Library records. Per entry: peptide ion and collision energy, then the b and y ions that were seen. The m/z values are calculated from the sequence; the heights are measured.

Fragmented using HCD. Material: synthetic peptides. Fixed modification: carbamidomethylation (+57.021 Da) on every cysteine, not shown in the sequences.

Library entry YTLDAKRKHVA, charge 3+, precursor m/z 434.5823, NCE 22
189.123 1 y2
265.118 15 b2
326.182 1 y3
405.259 8 y7²⁺
462.772 9 y8²⁺
488.782 1 b8²⁺
493.229 1 b4
519.314 100 y9²⁺
557.312 1 b9²⁺
569.838 83 y10²⁺
606.846 1 b10²⁺

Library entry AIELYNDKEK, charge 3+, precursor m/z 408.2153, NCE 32
147.113 35 y1
185.128 54 b2
276.155 32 y2
314.171 8 b3
317.164 8 y5²⁺
398.695 46 y6²⁺
404.250 51 y3
455.237 22 y7²⁺
519.277 46 y4
519.759 8 y8²⁺
633.320 89 y5
796.384 100 y6
909.468 14 y7
1038.510 5 y8

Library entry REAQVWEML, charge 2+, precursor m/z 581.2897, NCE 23
132.102 13 y1
263.142 37 y2
385.701 11 b6²⁺
392.185 5 y3
450.222 29 b7²⁺
485.247 7 b4
515.742 8 b8²⁺
578.264 6 y4
584.315 33 b5
770.394 31 b6
899.437 100 b7
1030.477 25 b8

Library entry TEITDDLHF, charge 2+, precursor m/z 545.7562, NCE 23
231.098 95 b2
303.145 5 y2
344.182 17 b3
416.229 4 y3
430.711 12 y7²⁺
445.229 4 b4
463.217 2 b8²⁺
495.232 3 y8²⁺
531.256 4 y4
646.283 15 y5
747.331 65 y6
860.415 100 y7
989.457 4 y8